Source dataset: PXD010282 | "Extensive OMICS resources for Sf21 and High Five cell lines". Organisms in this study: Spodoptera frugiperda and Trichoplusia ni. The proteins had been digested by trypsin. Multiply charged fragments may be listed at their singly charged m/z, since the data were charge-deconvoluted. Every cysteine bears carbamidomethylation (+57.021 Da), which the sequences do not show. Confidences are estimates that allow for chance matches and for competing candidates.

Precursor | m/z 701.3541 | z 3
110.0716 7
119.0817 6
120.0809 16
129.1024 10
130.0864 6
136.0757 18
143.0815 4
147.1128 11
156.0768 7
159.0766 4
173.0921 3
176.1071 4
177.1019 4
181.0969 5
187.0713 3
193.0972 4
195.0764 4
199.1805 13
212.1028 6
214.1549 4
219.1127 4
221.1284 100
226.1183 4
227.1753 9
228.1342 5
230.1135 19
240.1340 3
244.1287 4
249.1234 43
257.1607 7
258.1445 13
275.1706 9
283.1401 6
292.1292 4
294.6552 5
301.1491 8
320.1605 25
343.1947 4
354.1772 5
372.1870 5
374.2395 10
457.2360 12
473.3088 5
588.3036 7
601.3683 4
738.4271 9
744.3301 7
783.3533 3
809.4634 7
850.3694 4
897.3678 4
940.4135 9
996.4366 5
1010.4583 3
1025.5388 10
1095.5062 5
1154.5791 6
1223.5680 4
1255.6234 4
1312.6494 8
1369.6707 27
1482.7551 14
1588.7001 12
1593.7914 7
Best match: TFAATQLGGTESEAHQVVQK [99%]
Elemental formula: C90H144N26O32
Theoretical neutral mass: 2101.0440 Da
Precursor mass error: -1.7 ppm
Explained intensity: 72%
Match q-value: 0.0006
Observed mass: 2101.040 Da
Order not fixed by the main ion series: T1-F2, A4-Q6, S12-E13
What each peak is:
110.0716: immonium H
120.0809: immonium F
129.1024: y1-H2O
130.0864: y1-NH3
143.0815: internal-AA
147.1128: y1
159.0766: internal-GT
173.0921: internal-AT
212.1028: internal-TQ-H2O
219.1127: internal-FA
221.1284: a2
226.1183: internal-AAT-H2O
228.1342: internal-QV
230.1135: internal-TQ
244.1287: internal-AAT
249.1234: b2
257.1607: y2-H2O
258.1445: y2-NH3
275.1706: y2
283.1401: internal-ATQ-H2O
301.1491: internal-ATQ
320.1605: b3
343.1947: internal-TQL
372.1870: internal-AATQ
374.2395: y3
473.3088: y4
601.3683: y5
738.4271: y6
809.4634: y7
1025.5388: y9
1154.5791: y10
1255.6234: y11
1312.6494: y12
1369.6707: y13
1482.7551: y14
1593.7914: y15-NH3